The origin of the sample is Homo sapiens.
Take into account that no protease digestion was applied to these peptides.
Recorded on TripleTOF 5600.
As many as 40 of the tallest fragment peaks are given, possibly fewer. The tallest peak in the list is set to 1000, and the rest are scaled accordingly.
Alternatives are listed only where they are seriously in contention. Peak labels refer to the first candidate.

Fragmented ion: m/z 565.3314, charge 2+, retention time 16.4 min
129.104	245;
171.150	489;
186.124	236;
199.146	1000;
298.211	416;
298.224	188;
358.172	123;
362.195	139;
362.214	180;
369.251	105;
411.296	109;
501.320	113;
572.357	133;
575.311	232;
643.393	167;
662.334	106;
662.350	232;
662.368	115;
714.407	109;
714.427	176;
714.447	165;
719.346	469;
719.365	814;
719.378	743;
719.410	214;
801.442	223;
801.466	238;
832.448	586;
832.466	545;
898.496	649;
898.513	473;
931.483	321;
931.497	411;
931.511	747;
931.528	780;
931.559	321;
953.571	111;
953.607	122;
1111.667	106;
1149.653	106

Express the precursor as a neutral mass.
From (m/z − 1.00728) × 2 we get 1128.648 Da.

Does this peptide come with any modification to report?
No.

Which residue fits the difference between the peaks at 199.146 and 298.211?
The gap comes to 99.065. The residue that fits is valine (V), residue mass 99.068.

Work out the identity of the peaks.
575.311	y7
662.350	y8
719.365	y9
832.448	y10
931.528	y11
199.146	b2
298.211	b3
411.296	b4
953.571	b11
171.150	a2
369.251	internal-VVLG

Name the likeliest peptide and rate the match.
VVVLGSGGVGKSA
Confidence: near certain, 99%

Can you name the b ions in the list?
b2, b3, b4 and b11.

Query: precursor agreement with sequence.
The m/z calculates to 565.3324, so the error is -1.8 ppm.

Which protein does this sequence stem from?
Ras-related protein Rap-2a (RAP2A, P10114), residues 6 to 18 (other genes whose proteins hold it: 2).